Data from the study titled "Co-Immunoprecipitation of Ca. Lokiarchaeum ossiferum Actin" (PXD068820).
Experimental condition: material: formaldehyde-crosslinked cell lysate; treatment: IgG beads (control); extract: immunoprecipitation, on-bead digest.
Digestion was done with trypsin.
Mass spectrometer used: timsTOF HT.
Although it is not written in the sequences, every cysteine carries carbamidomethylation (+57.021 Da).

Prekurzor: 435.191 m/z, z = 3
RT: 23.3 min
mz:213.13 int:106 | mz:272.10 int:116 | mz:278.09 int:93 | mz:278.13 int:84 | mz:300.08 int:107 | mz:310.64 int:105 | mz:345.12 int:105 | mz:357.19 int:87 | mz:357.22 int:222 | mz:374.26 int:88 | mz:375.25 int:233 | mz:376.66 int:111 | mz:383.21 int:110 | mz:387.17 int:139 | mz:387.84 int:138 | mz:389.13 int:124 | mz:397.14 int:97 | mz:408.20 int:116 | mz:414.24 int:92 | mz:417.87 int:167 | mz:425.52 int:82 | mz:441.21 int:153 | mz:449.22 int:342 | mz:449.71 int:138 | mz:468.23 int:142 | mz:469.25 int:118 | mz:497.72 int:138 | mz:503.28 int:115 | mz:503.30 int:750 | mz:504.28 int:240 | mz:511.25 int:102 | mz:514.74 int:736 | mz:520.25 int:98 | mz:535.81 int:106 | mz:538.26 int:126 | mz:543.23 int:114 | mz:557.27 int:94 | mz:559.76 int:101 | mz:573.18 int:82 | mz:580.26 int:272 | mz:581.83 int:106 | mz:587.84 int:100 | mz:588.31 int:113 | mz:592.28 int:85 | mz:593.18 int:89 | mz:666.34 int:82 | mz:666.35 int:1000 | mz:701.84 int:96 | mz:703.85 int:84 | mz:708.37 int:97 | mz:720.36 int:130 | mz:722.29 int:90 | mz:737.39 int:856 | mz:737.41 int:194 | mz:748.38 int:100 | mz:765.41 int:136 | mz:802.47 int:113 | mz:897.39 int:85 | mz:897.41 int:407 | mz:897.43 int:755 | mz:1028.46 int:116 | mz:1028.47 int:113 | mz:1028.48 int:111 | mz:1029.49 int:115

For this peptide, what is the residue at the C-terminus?
K = lysine.

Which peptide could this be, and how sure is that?
SGMMCAYEARK
Confidence: near certain
Lower-ranked matches: n/a

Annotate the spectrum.
357.19 → internal EAR
357.22 → y3-NH3+
374.26 → y3+
387.17 → y9+++
389.13 → b4-H2O+
449.22 → y7++
503.30 → y4+
514.74 → y8++
520.25 → internal YEAR
580.26 → y9++
666.35 → y5+
720.36 → y6-NH3+
737.39 → y6+
897.43 → y7+
1028.46 → y8+